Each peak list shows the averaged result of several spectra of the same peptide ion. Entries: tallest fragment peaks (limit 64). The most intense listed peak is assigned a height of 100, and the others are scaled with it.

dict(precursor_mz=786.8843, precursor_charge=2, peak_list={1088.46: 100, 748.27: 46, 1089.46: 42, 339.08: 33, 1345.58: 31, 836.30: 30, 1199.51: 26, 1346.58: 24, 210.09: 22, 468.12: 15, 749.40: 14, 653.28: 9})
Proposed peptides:
1. QVEQGPVSANTNNSK 90%
Backbone bonds with an ion: 3 of 14; Stretches of unproven order: Q1-V2, E3-Q4, G5-S8, A9-K15
Peak identities: b2-H2O+ (210.09) | b3-H2O+ (339.08) | b4-NH3+ (468.12) | y7+ (748.27) | y7+ 13C (749.40) | y11+ (1088.46) | y11+ 13C (1089.46) | y12-NH3+ (1199.51) | y13+ (1345.58) | y13+ 13C (1346.58)

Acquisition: The sample was sourced from Zea mays. Precursors were fragmented using HCD. Fragment masses are of low resolution, good to about 0.5 m/z.